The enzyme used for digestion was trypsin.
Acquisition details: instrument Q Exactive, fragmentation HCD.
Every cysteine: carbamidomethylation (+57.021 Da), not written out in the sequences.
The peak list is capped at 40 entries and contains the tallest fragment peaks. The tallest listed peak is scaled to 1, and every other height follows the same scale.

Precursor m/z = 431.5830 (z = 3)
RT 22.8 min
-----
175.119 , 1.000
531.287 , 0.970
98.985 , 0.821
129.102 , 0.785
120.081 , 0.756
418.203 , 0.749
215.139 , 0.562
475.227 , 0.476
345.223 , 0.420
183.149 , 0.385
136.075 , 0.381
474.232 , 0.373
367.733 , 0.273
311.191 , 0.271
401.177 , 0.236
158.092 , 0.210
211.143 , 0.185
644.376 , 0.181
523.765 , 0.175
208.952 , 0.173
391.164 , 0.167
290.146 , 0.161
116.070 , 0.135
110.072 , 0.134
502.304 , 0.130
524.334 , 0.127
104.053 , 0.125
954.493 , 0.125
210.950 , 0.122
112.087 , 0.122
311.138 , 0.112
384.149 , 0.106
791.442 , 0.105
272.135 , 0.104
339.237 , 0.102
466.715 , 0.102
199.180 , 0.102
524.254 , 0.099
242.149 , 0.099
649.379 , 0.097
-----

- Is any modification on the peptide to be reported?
  Negative.

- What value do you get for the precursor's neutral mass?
  With 1.00728 as the proton mass, (m/z − 1.00728) × 3 = 1291.727 Da.

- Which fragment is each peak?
  y1 +R = 175.12, y2 +D = 290.15, y3 +Q = 418.20, y4 +I = 531.29, y5 +I = 644.38, y6 +F = 791.44, y7 +Y = 954.49, b2 +PL = 211.14, b3 +K = 339.24, b4 +Y = 502.30, b5 +F = 649.38, y1-NH3 = 158.09, y2-H2O = 272.14, y3-NH3 = 401.18, a2 = 183.15, int IQ = 242.15, int YF = 311.14, Imm-R-NH3 = 112.09, Imm-F = 120.08, Imm-Y = 136.08

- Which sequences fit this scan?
  PLKYFIIQDR
Match confidence: 99%
Other possibilities: n/a

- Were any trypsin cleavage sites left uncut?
  It contains 1, located after K3.

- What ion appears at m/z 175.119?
  Identity of m/z 175.119: y1 - the last residue (R), charge 1+.

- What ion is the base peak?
  m/z 175.119 corresponds to y1, i.e. the last residue (R), charge 1+.